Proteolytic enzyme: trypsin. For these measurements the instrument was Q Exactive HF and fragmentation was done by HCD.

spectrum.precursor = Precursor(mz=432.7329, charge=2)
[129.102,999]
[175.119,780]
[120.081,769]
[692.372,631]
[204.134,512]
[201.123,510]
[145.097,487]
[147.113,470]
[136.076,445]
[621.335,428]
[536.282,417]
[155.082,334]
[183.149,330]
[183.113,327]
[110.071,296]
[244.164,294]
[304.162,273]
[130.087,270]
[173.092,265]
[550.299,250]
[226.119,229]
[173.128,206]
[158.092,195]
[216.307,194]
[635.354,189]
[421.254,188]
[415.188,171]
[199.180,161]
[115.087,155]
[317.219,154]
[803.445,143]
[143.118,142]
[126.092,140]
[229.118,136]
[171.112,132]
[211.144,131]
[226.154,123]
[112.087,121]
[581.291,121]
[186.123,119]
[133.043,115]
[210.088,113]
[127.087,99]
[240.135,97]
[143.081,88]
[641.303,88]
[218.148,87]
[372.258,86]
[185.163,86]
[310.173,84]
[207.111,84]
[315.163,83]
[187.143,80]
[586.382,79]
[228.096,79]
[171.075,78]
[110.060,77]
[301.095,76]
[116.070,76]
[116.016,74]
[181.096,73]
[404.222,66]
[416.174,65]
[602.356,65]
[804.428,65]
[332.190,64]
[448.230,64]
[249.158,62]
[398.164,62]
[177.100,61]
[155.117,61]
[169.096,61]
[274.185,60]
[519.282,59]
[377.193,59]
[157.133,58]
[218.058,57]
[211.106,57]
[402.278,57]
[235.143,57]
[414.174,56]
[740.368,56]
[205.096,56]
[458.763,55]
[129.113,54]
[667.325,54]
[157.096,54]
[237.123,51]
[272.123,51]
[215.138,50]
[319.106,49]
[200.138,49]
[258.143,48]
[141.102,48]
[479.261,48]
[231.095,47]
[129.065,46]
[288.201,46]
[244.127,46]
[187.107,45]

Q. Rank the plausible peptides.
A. {"ATAAEFVR": "secure, 99%"}

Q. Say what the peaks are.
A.
- 112.087: imm. R-NH3
- 120.081: imm. F
- 129.113: imm. R
- 145.097: a2
- 155.082: b2-H2O
- 158.092: y1-NH3
- 173.092: b2
- 175.119: y1
- 226.119: b3-H2O
- 244.127: b3
- 272.123: internal AAE
- 274.185: y2
- 315.163: b4
- 404.222: y3-NH3
- 421.254: y3
- 550.299: y4
- 621.335: y5
- 692.372: y6

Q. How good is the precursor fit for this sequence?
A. The computed m/z is 432.7323; the error is therefore +1.3 ppm.

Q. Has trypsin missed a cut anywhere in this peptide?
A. Count: 0.